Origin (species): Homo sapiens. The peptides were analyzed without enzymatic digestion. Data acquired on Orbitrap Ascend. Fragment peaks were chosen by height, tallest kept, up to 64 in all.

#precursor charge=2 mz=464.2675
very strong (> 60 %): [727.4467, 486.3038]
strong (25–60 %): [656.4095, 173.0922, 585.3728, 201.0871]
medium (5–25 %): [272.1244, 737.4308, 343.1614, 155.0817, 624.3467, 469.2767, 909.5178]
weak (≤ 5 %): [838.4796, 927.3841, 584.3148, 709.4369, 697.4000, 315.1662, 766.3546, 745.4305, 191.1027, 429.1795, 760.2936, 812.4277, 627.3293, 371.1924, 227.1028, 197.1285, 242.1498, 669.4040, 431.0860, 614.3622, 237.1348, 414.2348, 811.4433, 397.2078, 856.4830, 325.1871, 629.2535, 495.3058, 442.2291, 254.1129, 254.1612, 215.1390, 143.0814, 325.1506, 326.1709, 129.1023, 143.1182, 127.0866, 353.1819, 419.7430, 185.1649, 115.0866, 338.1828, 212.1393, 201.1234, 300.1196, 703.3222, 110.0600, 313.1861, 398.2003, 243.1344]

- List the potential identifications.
  - AEAAVPRTI [confident, 99%]

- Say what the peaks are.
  [(115.0866, "internal AA-CO"), (143.0814, "internal AA"), (173.0922, "a(2)"), (197.1285, "internal VP"), (201.0871, "b(2)"), (215.1390, "y(2)-H2O"), (242.1498, "internal AAV"), (254.1129, "b(3)-H2O"), (254.1612, "internal PR"), (272.1244, "b(3)"), (315.1662, "a(4)"), (325.1506, "b(4)-H2O"), (343.1614, "b(4)"), (371.1924, "internal EAAV"), (414.2348, "a(5)"), (419.7430, "y(8)-H2O 2+"), (442.2291, "b(5)"), (469.2767, "y(4)-NH3"), (486.3038, "y(4)"), (585.3728, "y(5)"), (656.4095, "y(6)"), (709.4369, "y(7)-H2O"), (727.4467, "y(7)"), (838.4796, "y(8)-H2O"), (856.4830, "y(8)")]

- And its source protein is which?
  NCK-interacting protein with SH3 domain (NCKIPSD, Q9NZQ3), residues 304 to 312.

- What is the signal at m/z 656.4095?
  At m/z 656.4095: y(6), corresponding to the last 6 residues (AVPRTI), charge 1+.

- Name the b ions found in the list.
  b2, b3, b4 and b5.